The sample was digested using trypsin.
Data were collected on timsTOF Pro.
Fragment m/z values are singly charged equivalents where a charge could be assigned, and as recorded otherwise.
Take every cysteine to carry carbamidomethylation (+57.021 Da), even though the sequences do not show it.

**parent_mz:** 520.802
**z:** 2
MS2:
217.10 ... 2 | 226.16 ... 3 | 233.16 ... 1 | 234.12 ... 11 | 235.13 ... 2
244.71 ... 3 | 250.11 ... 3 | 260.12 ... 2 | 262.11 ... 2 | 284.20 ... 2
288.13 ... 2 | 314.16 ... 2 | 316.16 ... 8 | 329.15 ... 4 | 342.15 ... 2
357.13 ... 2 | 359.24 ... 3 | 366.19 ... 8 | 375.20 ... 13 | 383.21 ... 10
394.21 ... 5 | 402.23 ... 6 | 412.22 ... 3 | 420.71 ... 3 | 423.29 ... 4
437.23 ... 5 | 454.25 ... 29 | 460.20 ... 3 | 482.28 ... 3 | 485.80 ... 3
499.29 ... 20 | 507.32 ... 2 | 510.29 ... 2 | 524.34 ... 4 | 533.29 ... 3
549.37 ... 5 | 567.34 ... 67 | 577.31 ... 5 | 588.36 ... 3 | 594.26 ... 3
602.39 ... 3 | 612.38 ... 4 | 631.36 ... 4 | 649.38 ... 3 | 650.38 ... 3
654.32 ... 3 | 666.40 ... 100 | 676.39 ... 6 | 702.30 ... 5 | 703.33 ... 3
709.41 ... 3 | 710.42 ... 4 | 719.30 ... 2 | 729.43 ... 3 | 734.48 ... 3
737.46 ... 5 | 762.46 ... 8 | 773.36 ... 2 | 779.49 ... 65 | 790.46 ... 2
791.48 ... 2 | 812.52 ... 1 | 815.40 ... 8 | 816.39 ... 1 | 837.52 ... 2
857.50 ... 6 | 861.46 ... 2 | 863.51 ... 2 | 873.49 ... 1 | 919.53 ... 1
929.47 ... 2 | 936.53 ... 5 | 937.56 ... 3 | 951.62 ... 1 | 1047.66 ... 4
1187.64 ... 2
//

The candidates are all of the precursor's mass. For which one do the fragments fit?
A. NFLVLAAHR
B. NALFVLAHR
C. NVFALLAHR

Candidate A, NFLVLAAHR. Tally of matched b and y ions: 7 for A, 2 for B and 2 for C.

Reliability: confident
Assigned peaks:
mz,ion
284.20,internal VLA
366.19,y(3)-NH3
375.20,b(3)
383.21,y(3)
437.23,y(4)-NH3
454.25,y(4)
567.34,y(5)
649.38,y(6)-NH3
666.40,y(6)
729.43,b(7)
762.46,y(7)-NH3
779.49,y(7)